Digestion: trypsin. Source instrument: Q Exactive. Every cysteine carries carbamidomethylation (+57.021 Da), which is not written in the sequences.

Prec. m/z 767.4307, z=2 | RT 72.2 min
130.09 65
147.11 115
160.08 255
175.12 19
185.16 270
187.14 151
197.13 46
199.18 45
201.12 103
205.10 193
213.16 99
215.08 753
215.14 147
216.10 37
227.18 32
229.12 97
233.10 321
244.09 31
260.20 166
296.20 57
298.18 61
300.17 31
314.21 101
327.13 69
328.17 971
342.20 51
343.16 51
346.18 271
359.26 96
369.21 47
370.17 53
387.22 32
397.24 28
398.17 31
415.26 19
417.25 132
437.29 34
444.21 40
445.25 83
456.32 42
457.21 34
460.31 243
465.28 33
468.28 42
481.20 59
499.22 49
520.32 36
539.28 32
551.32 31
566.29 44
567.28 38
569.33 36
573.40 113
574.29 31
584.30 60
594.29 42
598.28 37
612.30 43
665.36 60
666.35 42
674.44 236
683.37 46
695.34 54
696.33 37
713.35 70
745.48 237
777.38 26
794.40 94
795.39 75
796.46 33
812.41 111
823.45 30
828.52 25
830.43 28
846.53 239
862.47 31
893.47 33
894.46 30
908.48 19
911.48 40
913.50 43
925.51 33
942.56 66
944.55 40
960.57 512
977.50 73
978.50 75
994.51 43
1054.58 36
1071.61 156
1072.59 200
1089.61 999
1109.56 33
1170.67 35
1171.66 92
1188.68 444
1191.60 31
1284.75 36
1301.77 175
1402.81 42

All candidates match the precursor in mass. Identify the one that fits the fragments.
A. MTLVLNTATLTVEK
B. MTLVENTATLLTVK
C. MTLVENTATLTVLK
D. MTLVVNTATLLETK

Choice C (MTLVENTATLTVLK).

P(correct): 99%
Peak identities: {"y1-NH3": 130.09, "y1": 147.11, "int LV-CO": 185.16, "int TL-CO": 187.14, "int TL-H2O": 197.13, "int TV": 201.12, "a2": 205.10, "int LV": 213.16, "b2-H2O": 215.08, "int TL": 215.14, "int NT": 216.10, "int VE": 229.12, "b2": 233.10, "int EN": 244.09, "y2": 260.20, "int TLV-H2O": 296.20, "int TLV": 314.21, "b3-H2O": 328.17, "int LVE": 342.20, "int VEN": 343.16, "b3": 346.18, "y3": 359.26, "int TATL": 387.22, "y8-NH3++": 415.26, "a4": 417.25, "int VENT": 444.21, "b4": 445.25, "y4": 460.31, "y5": 573.40, "b5": 574.29, "y6": 674.44, "y7": 745.48, "y8-H2O": 828.52, "y8": 846.53, "y9-H2O": 942.56, "y9": 960.57, "y10-H2O": 1071.61, "y10-NH3": 1072.59, "y10": 1089.61, "y11-H2O": 1170.67, "y11-NH3": 1171.66, "y11": 1188.68, "y12-NH3": 1284.75, "y12": 1301.77, "y13": 1402.81}